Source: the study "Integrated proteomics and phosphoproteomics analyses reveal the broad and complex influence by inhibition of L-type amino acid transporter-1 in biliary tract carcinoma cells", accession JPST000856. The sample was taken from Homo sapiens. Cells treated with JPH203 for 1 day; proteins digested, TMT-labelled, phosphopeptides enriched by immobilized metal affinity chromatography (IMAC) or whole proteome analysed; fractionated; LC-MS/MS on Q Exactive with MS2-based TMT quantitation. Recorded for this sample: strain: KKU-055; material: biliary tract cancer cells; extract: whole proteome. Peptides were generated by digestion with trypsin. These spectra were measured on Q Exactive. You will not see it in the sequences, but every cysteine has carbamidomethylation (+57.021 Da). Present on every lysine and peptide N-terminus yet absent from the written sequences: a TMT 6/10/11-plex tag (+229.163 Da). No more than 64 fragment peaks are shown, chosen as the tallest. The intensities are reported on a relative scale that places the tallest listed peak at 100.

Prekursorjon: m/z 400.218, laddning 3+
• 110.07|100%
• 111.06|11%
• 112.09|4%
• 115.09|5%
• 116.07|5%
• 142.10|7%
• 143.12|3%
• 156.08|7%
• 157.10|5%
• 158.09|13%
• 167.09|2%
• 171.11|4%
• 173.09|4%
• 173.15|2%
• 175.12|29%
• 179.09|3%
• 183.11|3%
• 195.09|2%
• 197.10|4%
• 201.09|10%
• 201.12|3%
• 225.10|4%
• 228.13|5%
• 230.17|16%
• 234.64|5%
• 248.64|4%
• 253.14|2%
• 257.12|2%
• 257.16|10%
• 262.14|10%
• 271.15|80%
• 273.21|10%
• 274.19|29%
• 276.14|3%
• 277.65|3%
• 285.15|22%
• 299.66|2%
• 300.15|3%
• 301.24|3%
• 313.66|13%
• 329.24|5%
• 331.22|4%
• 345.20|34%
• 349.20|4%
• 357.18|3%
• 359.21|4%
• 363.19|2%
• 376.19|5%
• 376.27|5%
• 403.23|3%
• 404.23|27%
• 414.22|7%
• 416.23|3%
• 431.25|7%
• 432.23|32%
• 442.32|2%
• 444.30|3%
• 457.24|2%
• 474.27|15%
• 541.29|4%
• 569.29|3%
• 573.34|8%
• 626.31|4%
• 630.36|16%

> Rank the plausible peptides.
{"DSHGVAQ(deam)VR": "99%"}

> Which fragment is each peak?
{"110.07": "imm. H", "345.20": "b1", "432.23": "b2", "274.19": "y2", "175.12": "y1", "404.23": "a2", "285.15": "b3++", "230.17": "cleaved tag", "630.36": "y6", "474.27": "y4", "158.09": "y1-NH3", "313.66": "b4++", "201.09": "AQ(deam) internal", "257.16": "y2-NH3", "573.34": "y5", "414.22": "b2-H2O", "228.13": "GVA internal", "157.10": "GV internal", "112.09": "imm. R-NH3", "626.31": "b4", "171.11": "VA internal", "541.29": "a3", "197.10": "SH-CO internal", "173.09": "AQ(deam)-CO internal", "225.10": "SH internal", "403.23": "y3", "300.15": "VAQ(deam) internal", "357.18": "GVAQ(deam) internal", "143.12": "VA-CO internal", "276.14": "b3-H2O++", "569.29": "b3", "167.09": "HG-CO internal", "457.24": "y4-NH3", "363.19": "b5++", "195.09": "HG internal"}

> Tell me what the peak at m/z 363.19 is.
m/z 363.19 is due to b5++, that is, the first 5 residues (DSHGV), charge 2+.

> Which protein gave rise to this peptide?
Small ribosomal subunit protein uS15 (RPS13, P62277), residues 56 to 64.

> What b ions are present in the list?
b1, b2, b3, b4 and b5.

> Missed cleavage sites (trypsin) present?
No.